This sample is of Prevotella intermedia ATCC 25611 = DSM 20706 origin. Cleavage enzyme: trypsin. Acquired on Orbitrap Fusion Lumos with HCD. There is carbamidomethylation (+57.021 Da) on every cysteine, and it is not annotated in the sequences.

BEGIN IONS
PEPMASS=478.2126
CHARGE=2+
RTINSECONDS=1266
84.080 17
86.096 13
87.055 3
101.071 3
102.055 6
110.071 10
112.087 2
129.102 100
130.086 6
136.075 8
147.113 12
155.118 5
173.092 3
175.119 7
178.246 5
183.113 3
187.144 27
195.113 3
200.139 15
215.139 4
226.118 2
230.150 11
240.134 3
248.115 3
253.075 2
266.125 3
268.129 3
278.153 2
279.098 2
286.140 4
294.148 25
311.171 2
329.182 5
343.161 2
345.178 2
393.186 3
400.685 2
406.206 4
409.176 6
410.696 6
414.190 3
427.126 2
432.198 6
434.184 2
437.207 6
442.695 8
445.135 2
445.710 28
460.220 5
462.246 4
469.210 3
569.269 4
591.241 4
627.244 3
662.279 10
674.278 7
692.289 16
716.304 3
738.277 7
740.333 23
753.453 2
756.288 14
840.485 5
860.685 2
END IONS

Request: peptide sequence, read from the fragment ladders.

The precursor, m/z 478.2126 with charge state 2+, has neutral mass 954.411 Da.

From the C-terminus, the y series, with water plus one proton (19.018) as its origin:
y1 147.113: +128.095 = K
y2 294.148: +147.035 = M(+15.99)
y3 409.176: +115.028 = D
y? 627.244: +218.068 = maybe A + M(+15.99), or M + S; order not shown
y? 756.288: +129.044 = E
What remains between the final y ion and the whole peptide (MH+)? 199.13 = maybe A + K; order not shown

b series, read from the N-terminus, starting from a proton (1.007):
b2 200.139: +199.132 = maybe A + K; order not shown
b3 329.182: +129.043 = E
b5 662.279: +333.097 = maybe M(+15.99) + W; order not shown
Difference between MH+ less water and the last b ion: 275.13 = maybe F + Q, or K + M(+15.99); order not shown

Sequence with mass gaps: <199.132>E<218.068>DM(ox)K.

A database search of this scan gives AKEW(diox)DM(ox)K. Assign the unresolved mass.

199.132 = AK (calculated 199.132)
218.068 = W(diox) (calculated 218.069)
The whole peptide comes to 954.412 Da, against 954.411 measured.

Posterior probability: 0.90
Peak labels:
84.08	imm. K-NH3
102.06	imm. E
129.10	y1-H2O
130.09	y1-NH3
147.11	y1
183.11	b2-NH3
200.14	b2
230.15	y2-CH4SO
294.15	y2
311.17	b3-H2O
329.18	b3
345.18	y3-CH4SO
409.18	y3
410.70	y6-CH4SO²⁺
434.18	y6-NH3²⁺
442.70	y6²⁺
469.21	prec-H2O²⁺
591.24	int(KEW(diox)D)
627.24	y4
662.28	b5
692.29	y5-CH4SO
738.28	y5-H2O
756.29	y5